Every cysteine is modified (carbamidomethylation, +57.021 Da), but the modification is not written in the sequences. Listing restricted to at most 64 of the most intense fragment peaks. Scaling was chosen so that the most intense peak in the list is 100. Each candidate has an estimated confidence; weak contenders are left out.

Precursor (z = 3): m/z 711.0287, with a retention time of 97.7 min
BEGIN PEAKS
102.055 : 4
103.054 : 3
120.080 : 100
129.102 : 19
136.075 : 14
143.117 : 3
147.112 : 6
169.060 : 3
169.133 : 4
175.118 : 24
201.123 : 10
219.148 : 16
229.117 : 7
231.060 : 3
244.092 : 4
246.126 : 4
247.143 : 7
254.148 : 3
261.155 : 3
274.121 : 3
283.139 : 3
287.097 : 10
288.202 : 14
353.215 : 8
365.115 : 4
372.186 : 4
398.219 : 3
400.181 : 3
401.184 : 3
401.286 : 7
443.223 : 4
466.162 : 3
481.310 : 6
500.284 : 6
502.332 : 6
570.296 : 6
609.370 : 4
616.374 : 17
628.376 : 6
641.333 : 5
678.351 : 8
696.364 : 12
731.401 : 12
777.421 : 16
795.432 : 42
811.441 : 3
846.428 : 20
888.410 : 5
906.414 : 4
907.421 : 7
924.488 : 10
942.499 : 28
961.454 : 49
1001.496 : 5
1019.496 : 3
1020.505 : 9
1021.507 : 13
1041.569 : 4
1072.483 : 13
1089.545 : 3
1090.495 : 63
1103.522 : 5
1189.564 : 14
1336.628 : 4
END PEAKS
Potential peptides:
* EGGAKPVGVFVEDDDNTILR, 0.99
Modifications: none; Error: +2.3 ppm; Intensity explained: 76%; Neutral mass: 2130.064 Da; Order not shown by the fragments: E1-G3, A4-K5, P6-G8
Marked peaks: 102.055 is a1; 120.080 is imm(F); 169.060 is b2-H2O; 175.118 is y1; 201.123 is VE-CO internal; 219.148 is VF-CO internal; 229.117 is VE internal; 231.060 is DD internal; 244.092 is b3; 247.143 is VF internal; 254.148 is PVG internal; 288.202 is y2; 353.215 is PVGV internal; 398.219 is b9 2+; 401.286 is y3; 443.223 is b5; 500.284 is PVGVF internal; 502.332 is y4; 616.374 is y5; 678.351 is b8-H2O; 696.364 is b8; 731.401 is y6; 777.421 is b9-H2O; 795.432 is b9; 846.428 is y7; 924.488 is b10-H2O; 942.499 is b10; 961.454 is y8; 1041.569 is b11; 1072.483 is y9-H2O; 1090.495 is y9; 1189.564 is y10; 1336.628 is y11

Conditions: The study asks how loss of mitochondrial tRNA and ribosomal protein genes has reshaped the mitochondrial translation machinery, by comparing proteomes of purified mitochondria, purified chloroplasts and total leaf tissue across flowering plants with different mitochondrial gene content. Two biological replicates were taken per species and sample type. This subset holds the Arabidopsis thaliana purified chloroplast replicates. Experimental condition: organism: Arabidopsis thaliana; strain: Col-0; material: purified chloroplasts from rosette leaves; time: about 9 weeks after sowing; medium: potting mix, short day (10 h light); extract: PreOmics iST lysis, S-trap tryptic digest. Proteolytic enzyme: trypsin. Setup: Q Exactive HF, HCD.